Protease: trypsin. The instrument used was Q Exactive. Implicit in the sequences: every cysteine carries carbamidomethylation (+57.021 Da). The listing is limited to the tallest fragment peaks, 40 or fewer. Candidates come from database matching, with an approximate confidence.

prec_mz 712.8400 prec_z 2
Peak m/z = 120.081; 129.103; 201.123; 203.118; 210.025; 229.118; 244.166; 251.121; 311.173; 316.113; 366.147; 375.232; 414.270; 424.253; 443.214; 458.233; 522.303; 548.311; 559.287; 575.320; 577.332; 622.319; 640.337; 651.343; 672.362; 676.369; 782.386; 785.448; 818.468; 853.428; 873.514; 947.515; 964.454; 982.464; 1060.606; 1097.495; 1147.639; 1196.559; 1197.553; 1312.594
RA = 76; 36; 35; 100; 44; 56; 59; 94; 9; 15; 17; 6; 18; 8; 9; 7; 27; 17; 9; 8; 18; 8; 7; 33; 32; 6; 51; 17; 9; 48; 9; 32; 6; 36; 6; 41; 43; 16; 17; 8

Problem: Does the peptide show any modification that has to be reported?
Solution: No modification to report.

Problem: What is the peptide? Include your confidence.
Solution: LDVDEAMEFVTR
Probability correct: 99%

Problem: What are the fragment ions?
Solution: 375.232: y3; 522.303: y4; 651.343: y5; 782.386: y6; 853.428: y7; 982.464: y8; 1097.495: y9; 1196.559: y10; 229.118: b2; 443.214: b4; 964.454: y8-H2O; 201.123: a2; 316.113: internal-DEA; 120.081: Imm-F; 1197.553: y10 iso1

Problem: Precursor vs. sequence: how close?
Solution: Referenced to the computed m/z of 712.8399, the error is +0.1 ppm.

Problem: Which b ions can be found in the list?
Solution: b2 and b4.

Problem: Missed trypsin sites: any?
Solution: Missed cleavages: none.

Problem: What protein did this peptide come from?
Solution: Alcohol dehydrogenase 1 (adh-1, Q17334), residues 301 to 312.